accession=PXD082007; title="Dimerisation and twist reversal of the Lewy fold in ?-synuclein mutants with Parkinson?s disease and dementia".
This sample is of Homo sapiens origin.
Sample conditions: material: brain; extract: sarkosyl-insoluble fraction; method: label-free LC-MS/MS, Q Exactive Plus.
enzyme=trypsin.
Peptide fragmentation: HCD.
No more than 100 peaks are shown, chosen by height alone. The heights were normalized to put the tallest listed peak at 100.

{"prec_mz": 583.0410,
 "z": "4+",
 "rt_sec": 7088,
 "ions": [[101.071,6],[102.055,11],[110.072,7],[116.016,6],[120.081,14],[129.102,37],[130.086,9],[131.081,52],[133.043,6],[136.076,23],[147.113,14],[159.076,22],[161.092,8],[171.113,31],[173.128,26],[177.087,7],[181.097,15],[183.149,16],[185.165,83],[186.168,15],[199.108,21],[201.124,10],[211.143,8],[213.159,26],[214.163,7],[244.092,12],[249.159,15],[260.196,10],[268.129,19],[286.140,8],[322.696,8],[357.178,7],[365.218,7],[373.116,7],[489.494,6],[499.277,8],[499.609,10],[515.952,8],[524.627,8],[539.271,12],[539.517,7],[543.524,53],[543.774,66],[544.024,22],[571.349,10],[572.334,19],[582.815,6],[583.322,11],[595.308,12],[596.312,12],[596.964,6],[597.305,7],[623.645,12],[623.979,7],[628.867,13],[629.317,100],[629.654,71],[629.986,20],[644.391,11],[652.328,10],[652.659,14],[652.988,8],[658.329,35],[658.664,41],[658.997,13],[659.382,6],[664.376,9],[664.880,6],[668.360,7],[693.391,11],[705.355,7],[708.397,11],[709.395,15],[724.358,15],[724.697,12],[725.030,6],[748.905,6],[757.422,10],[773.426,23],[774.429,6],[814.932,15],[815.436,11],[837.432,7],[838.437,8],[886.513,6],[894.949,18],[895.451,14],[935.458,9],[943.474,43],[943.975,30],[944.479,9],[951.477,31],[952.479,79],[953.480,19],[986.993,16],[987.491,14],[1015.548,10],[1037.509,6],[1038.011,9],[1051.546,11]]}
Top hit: SAPTSPC[Carbamidomethyl]DQEIKELENNIRK [confident, 99%]
Modifications: carbamidomethylation on C7
Theoretical neutral mass: 2328.1380 Da
Mass error: -1.3 ppm
Explained intensity: 57%
Backbone bonds with an ion: 15 of 19
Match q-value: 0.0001
Source protein: Protein kinase C epsilon type (PRKCE, Q02156)
Taxon: Homo sapiens
Residues the ladder does not order: S1-A2, N16-R19
Assigned peaks:
101.071 Q immonium
102.055 E immonium
129.102 y1-H2O
130.086 y1-NH3
131.081 a2
133.043 C(cam) immonium
147.113 y1
159.076 b2
268.129 int PTS-H2O
286.140 int PTS
322.696 y5^2
357.178 b4
373.116 int PC[Carbamidomethyl]D
499.277 y8-H2O^2
543.524 y18^4
543.774 y18^4+i
544.024 y18^4+2i
572.334 y9^2
596.964 y14^3
628.867 y10^2
629.317 y15^3
629.654 y15^3+i
629.986 y15^3+2i
644.391 y5
658.329 y16^3
658.664 y16^3+i
658.997 y16^3+2i
693.391 y11^2
724.358 y18^3
724.697 y18^3+i
725.030 y18^3+2i
748.905 y12-NH3^2
757.422 y12^2
773.426 y6
774.429 y6+i
814.932 y13^2
815.436 y13^2+i
886.513 y7
894.949 y14^2
895.451 y14^2+i
943.474 y15^2
943.975 y15^2+i
944.479 y15^2+2i
986.993 y16^2
987.491 y16^2+i
1015.548 y8
1037.509 y17^2
1038.011 y17^2+i